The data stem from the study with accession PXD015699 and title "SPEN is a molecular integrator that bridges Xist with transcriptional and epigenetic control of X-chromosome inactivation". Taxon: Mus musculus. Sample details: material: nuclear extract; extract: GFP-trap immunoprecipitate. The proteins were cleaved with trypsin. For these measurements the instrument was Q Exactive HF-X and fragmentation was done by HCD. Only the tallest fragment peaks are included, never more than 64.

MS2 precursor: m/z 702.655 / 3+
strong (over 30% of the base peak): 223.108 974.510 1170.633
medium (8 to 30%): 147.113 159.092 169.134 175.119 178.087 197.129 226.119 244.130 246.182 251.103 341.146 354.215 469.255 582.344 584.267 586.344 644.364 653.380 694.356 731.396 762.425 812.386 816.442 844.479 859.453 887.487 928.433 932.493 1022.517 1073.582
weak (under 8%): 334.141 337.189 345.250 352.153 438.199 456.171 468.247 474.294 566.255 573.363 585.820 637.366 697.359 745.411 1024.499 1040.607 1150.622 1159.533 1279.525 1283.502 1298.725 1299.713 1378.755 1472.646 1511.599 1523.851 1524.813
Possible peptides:
1) SYTMDDGWKYNGDVEVVK, probability 99%
Mods: none; Chemical formula: C93H136N22O32S; Intensity explained: 36%; Protein match: LIM domain only 7 (Lmo7, A0AAQ4VMW3); Organism: Mus musculus; Order not fixed by the main ion series: S1-Y2, G7-W8, G12-D13
Fragment ions: a(2) = 223.108 | y(1) = 147.113 | b(2) = 251.103 | y(9) = 1022.517 | y(16)²⁺ = 928.433 | immonium W = 159.092 | y(2) = 246.182 | y(14)²⁺ = 812.386 | y(8) = 859.453 | b(3) = 352.153 | y(10) = 1150.622 | y(12)²⁺ = 697.359 | y(7) = 745.411 | y(5) = 573.363 | b(3)-H2O = 334.141 | y(4) = 474.294 | y(3) = 345.250
Likely also present: KDPNEPQKPVSAYALFFR (3+, m/z 703.04): y(1) = 175.119 | b(2) = 244.130 | y(3) = 469.255 | y(4) = 582.344 | b(5) = 584.267 | y(5) = 653.380 | y(6) = 816.442 | y(8) = 974.510 | y(9) = 1073.582 | y(10) = 1170.633 | y(11) = 1298.725